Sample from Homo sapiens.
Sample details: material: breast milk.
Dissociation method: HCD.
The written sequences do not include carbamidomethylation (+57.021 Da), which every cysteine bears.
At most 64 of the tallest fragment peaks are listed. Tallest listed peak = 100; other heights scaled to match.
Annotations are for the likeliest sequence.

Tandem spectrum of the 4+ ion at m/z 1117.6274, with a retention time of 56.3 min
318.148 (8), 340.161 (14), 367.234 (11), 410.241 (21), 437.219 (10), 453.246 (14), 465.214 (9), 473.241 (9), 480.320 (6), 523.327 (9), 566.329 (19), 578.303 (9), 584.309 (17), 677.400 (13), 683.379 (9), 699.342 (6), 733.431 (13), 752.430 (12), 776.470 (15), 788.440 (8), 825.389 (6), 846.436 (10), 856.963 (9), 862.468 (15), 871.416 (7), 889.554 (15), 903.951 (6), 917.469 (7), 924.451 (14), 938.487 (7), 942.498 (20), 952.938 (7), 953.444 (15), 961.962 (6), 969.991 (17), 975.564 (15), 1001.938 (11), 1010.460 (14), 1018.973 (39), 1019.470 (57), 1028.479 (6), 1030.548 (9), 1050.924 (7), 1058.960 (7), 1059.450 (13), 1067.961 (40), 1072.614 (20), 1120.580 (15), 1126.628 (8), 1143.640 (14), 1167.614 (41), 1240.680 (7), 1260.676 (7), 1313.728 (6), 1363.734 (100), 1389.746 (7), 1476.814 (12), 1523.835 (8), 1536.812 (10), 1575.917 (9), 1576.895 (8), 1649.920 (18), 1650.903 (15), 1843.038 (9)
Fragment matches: 942.498: y8; 1167.614: y10 +PQ; 584.309: y10++; 1363.734: y12 +PV; 1476.814: y13 +L; 788.440: y14++ +V; 1843.038: y17 +PAV; 1126.628: y21++; 733.431: b6; 862.468: b7 +E; 1072.614: b9 +PI; 1389.746: b12 +PYG; 1536.812: b13 +F; 1649.920: b14 +L; 340.161: int PQN; 367.234: int PAVV; 410.241: int PLAQ; 453.246: int LPQN; 465.214: int PYGF; 473.241: int PFVE; 480.320: int PAVVL; 566.329: int PQNIL; 683.379: int PFVEPI; 699.342: int PEIMEV
Match: LIYPFVEPIPYGFLPQNILPLAQPAVVLPVPQPEIMEVPK with an M+1 precursor (prob. 0.80); else LIYPFVEPIPYGFLPQN[Deamidated]ILPLAQPAVVLPVPQPEIMEVPK (prob. 0.05); else something else (prob. 0.15)
Protein match: Beta-casein (CSN2, P05814) | Protein positions: 64-103 | Taxon: Homo sapiens | Observed mass: 4466.480 Da (M+1 peak)